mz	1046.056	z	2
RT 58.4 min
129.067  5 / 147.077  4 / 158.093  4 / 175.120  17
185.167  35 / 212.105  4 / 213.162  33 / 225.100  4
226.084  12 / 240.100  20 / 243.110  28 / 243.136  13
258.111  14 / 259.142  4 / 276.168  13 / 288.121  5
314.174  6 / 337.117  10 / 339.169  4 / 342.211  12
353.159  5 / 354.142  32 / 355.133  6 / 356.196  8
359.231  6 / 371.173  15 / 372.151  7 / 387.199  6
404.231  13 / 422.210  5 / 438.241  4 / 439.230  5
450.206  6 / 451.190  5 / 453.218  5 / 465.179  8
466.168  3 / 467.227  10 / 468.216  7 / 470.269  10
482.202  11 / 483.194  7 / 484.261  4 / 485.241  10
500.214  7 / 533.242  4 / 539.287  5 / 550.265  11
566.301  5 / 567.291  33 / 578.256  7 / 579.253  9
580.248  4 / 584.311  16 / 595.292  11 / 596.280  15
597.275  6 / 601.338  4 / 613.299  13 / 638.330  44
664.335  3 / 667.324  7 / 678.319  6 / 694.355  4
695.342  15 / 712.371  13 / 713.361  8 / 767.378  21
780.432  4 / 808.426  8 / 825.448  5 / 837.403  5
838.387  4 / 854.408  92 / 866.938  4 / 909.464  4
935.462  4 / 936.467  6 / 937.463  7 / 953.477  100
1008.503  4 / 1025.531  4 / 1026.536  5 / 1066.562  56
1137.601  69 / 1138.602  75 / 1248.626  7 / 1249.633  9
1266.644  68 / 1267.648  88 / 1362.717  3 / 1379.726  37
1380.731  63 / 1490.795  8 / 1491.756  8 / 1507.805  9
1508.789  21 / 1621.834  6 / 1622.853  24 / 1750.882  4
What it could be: {"VLEQNQLEAIVSEAYQTR": "strong"}
Modified residues: none | Chemical formula: C90H147N25O32 | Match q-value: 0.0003 | Precursor neutral mass: 2090.097 Da
Interpreted peaks: 158.093 is y1-NH3; 175.120 is y1; 185.167 is a2; 213.162 is b2; 240.100 is internal-EQ-H2O; 243.110 is internal-QN; 243.136 is internal-LE; 258.111 is internal-EQ; 259.142 is y2-NH3; 276.168 is y2; 288.121 is internal-SEA; 314.174 is internal-LEA; 342.211 is b3; 356.196 is internal-NQL; 371.173 is internal-QNQ; 387.199 is y3-NH3; 404.231 is y3; 470.269 is b4; 485.241 is internal-LEQN; 500.214 is internal-EQNQ; 550.265 is y4-NH3; 566.301 is b5-H2O; 567.291 is y4; 584.311 is b5; 638.330 is y5; 694.355 is b6-H2O; 695.342 is b6-NH3; 712.371 is b6; 767.378 is y6; 808.426 is b7-NH3; 825.448 is b7; 854.408 is y7; 866.938 is y15-NH3(2+); 935.462 is y8-H2O; 936.467 is y8-NH3; 937.463 is b8-NH3; 953.477 is y8; 1008.503 is b9-NH3; 1025.531 is b9; 1026.536 is b9 M+1; 1066.562 is y9; 1137.601 is y10; 1138.602 is b10; 1248.626 is y11-H2O; 1249.633 is y11-NH3; 1266.644 is y11; 1267.648 is y11 M+1; 1362.717 is y12-NH3; 1379.726 is y12; 1507.805 is y13; 1621.834 is y14

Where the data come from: Digestion: trypsin. Spectra from Orbitrap Fusion Lumos, fragmentation method HCD.